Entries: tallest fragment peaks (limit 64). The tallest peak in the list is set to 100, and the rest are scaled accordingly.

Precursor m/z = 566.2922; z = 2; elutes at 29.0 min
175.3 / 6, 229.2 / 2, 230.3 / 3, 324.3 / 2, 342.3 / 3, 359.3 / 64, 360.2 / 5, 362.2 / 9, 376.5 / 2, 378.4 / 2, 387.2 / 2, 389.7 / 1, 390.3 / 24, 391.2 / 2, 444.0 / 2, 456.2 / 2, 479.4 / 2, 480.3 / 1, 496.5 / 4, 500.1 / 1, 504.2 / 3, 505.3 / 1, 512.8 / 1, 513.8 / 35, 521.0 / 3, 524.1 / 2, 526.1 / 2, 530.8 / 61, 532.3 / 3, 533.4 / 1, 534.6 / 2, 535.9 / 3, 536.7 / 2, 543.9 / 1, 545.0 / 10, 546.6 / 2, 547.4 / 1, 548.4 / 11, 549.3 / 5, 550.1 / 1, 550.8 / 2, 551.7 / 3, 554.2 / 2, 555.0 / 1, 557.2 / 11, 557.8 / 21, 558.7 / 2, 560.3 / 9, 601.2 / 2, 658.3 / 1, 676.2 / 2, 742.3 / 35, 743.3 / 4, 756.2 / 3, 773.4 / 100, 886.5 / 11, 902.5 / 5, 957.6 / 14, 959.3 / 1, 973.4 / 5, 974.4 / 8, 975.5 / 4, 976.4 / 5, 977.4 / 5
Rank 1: (tmt)-C(cam)PNGDLAR
Confidence: 98%
Molecular formula: C43[13C]4H79N14[15N]O15S; Theoretical neutral mass: 1130.5705 Da; Precursor error: -0.6 ppm; Cleavages seen: 5 of 7; Protein match: MKIAA0297 protein (Tecpr2, Q6ZQE1); Position in protein: 1349-1356; Residues the ladder does not order: P2-N3, G4-D5
Peak annotations: y1 = 175.3; y3 = 359.3; y7 = 742.3; b1 = 390.3; b3 = 601.2; b5 = 773.4; b6 = 886.5; b7 = 957.6; y3-NH3 = 342.3; a1 = 362.2; precursor-H2O²⁺ = 557.2; y3+i = 360.2; b1+i = 391.2; y7+i = 743.3

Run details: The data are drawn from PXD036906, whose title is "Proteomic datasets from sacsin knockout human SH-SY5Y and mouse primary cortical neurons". Origin (species): Mus musculus. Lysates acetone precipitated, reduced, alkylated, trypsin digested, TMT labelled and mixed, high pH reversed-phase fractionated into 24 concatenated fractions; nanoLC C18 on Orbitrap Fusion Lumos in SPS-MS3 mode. Digestion was done with trypsin. Method used for fragmentation: CID. MS2 resolution: low (0.5 m/z tolerance).